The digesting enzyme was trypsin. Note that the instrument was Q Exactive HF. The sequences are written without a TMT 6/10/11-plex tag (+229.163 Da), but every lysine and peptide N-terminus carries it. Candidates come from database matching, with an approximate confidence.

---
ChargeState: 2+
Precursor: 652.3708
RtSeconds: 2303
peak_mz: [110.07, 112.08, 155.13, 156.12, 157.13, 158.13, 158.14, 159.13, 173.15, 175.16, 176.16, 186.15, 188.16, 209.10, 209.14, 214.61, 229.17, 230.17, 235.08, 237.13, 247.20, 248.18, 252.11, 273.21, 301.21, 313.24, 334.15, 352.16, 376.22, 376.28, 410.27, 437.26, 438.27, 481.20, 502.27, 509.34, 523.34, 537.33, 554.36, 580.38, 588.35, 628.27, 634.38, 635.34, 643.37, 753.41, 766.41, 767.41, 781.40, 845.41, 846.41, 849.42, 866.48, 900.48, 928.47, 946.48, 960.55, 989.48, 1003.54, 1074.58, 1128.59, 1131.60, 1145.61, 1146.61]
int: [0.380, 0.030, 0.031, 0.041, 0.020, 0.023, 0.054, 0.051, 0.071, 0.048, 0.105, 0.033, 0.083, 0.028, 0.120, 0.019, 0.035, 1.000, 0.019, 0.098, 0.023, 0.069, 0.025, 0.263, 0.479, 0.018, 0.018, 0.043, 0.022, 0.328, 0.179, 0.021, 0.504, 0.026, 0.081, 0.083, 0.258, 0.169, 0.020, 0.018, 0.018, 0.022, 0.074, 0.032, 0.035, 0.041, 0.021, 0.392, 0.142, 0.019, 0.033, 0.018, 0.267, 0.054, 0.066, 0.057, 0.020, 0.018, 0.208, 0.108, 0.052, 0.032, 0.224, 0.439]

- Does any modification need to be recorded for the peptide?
  Nope.

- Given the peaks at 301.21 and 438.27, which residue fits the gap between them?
  Difference 137.06, in line with histidine (H) (residue mass 137.06).

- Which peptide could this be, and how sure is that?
  AHVDEFK
Confidence: near certain, 99%

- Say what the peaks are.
  Imm-H = 110.07, int(HV-CO) = 209.14, whole tag = 230.17, int(HV) = 237.13, a1 = 273.21, b1 = 301.21, int(HVD) = 352.16, y1 = 376.28, a2 = 410.27, b2 = 438.27, int(HVDE) = 481.20, y6(2+) = 502.27, a3 = 509.34, y2 = 523.34, b3 = 537.33, y3-H2O = 634.38, parent-H2O(2+) = 643.37, a5 = 753.41, y4 = 767.41, b5 = 781.40, y5 = 866.48, a6 = 900.48, b6 = 928.47, y6 = 1003.54

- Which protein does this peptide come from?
  UTP--glucose-1-phosphate uridylyltransferase (UGP2, A0A9L0SRU3), residues 337 to 343 (not unique: other genes encoding it, 1).

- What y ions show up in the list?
  y1, y2, y4, y5 and y6.